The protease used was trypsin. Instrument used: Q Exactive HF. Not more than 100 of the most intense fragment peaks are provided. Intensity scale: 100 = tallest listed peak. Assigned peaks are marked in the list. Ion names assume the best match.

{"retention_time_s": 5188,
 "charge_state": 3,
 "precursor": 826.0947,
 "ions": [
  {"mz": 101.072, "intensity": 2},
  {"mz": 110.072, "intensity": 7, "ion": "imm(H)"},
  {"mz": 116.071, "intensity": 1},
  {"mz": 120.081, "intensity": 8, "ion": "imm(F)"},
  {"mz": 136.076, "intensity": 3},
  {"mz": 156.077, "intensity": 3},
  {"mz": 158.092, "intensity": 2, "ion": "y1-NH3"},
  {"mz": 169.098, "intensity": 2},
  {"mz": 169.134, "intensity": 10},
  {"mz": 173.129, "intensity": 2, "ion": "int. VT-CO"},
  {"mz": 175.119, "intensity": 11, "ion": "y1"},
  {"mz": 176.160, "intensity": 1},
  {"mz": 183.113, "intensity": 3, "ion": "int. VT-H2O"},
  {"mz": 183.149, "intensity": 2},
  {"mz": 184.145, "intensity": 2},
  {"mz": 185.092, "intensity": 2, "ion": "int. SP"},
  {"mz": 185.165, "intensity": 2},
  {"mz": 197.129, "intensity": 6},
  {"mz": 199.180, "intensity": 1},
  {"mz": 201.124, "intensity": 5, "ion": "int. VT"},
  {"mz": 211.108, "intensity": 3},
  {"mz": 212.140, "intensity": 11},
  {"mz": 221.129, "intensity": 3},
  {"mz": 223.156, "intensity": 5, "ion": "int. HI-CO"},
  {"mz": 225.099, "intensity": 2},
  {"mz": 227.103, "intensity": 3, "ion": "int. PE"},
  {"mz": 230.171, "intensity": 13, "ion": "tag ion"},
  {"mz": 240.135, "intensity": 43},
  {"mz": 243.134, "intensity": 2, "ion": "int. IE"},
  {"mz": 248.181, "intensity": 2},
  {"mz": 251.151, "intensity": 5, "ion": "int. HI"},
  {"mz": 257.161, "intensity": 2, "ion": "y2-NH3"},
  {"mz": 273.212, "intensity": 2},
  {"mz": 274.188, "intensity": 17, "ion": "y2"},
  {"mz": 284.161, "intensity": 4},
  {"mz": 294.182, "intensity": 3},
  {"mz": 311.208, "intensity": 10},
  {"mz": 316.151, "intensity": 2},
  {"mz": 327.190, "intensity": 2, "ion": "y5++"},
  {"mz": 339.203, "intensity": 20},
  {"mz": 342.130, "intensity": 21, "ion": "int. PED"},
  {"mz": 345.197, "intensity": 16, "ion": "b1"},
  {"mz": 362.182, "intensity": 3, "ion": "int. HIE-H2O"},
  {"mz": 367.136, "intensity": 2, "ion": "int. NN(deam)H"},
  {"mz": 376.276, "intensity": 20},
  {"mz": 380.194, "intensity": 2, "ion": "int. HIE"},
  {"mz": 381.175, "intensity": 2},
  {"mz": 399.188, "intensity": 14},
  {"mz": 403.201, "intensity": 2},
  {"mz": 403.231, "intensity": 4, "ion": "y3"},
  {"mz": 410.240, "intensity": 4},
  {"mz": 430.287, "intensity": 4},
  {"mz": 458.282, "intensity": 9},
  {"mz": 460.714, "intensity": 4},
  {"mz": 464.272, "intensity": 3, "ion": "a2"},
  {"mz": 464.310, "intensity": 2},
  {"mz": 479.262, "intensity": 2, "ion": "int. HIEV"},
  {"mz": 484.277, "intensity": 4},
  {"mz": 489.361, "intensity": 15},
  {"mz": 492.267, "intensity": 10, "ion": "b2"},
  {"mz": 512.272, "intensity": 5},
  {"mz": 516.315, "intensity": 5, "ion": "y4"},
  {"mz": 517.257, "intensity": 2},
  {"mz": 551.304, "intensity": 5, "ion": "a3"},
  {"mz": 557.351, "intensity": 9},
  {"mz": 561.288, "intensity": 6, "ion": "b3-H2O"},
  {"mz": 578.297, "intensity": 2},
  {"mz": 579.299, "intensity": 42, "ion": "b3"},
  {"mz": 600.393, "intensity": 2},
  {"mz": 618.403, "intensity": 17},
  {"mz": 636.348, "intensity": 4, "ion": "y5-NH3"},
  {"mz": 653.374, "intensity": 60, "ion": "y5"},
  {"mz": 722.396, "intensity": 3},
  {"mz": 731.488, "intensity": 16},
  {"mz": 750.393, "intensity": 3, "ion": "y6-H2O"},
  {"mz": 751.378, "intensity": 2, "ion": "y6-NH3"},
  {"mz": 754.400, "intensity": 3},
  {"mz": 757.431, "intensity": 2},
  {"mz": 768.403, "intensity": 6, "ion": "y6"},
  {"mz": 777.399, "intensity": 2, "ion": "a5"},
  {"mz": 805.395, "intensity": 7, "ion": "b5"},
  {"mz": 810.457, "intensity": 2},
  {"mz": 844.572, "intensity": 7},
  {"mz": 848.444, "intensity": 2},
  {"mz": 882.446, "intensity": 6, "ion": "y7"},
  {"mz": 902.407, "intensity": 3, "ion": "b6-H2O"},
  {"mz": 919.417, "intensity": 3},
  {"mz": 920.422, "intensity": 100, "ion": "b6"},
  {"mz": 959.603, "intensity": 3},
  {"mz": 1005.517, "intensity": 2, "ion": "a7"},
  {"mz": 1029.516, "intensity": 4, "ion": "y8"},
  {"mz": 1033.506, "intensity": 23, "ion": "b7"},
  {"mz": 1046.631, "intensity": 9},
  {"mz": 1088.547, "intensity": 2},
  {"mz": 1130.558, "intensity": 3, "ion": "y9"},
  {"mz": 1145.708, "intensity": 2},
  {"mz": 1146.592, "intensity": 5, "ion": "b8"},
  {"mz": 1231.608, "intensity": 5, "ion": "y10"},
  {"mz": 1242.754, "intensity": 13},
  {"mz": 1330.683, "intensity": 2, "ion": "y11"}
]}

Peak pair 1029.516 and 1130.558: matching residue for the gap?
The interval measures 101.042 and matches threonine (T), residue mass 101.048.

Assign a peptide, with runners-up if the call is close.
(tmt)-DFSPEDIIVTTFNN(deam)HIEVR (prob. 0.99)

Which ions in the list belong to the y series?
y1, y2, y3, y4, y5, y6, y7, y8, y9, y10 and y11.

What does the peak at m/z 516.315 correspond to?
m/z 516.315: y4, the last 4 residues (IEVR), charge 1+.